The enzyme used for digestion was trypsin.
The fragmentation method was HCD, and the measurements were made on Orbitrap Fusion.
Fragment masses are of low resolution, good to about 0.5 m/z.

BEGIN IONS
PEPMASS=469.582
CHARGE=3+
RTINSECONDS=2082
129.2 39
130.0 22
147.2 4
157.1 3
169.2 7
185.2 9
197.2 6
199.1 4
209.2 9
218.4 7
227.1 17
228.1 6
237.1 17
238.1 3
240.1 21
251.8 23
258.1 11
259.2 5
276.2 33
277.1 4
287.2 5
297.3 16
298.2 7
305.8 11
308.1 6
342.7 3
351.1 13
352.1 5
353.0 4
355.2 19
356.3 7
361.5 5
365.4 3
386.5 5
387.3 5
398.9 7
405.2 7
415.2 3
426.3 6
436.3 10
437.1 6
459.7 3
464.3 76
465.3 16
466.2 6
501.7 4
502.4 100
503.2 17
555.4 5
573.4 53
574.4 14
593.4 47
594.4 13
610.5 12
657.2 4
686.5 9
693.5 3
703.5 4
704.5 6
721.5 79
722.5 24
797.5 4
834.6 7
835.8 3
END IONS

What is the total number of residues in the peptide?
It has 13 residues.

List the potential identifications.
HVGGLEQIAPEKE (confident, 99%)

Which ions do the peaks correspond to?
502.4 y4, 721.5 b7, 464.3 b5, 573.4 y5, 593.4 b6, 276.2 y2, 722.5 b7 13C, 251.8 y4²⁺, 237.1 b2, 503.2 y4 13C, 465.3 b5 13C, 297.3 b6²⁺, 574.4 y5 13C, 594.4 b6 13C, 351.1 b4, 436.3 a5, 209.2 a2, 686.5 y6, 834.6 b8, 405.2 y3, 555.4 y5-H2O, 287.2 y5²⁺, 797.5 y7-NH3, 835.8 b8 13C

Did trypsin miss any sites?
1, namely after K12.